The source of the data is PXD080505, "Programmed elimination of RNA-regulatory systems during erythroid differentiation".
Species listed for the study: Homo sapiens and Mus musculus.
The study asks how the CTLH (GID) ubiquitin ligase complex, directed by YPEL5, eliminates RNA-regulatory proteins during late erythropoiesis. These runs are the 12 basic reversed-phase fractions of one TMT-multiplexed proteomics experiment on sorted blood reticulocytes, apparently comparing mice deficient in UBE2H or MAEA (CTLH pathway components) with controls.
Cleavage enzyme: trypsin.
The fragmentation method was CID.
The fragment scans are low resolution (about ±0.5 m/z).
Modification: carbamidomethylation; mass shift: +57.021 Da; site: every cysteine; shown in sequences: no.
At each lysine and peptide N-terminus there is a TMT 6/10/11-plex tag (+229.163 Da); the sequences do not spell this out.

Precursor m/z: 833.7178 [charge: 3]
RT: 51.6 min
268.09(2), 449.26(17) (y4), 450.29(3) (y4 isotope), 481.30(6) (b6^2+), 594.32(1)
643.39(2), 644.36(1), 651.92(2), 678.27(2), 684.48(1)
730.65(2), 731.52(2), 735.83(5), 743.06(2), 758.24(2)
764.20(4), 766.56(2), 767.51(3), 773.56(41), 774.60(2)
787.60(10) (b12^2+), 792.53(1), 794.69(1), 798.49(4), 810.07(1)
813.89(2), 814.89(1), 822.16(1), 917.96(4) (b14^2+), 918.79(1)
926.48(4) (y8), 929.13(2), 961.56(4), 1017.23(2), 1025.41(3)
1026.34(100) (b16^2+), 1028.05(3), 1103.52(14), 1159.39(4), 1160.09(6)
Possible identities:
* YNSHMVPEDGTLTCSEPGIY (90%)
Mods: only the fixed ones
Elemental formula: C105[13C]4H164N25[15N]O37S2
Calculated mass: 2498.1297 Da
Backbone bonds with an ion: 4 of 19
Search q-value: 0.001
Protein match: SEC14-like protein 2 (Sec14l2, Q99J08)
Protein positions: 342-361
Observed mass: 2498.132 Da
Specificity: one end was not made by the enzyme
Order taken from the database: Y1-V6, P7-L12, T13-C14, S15-E16, P17-Y20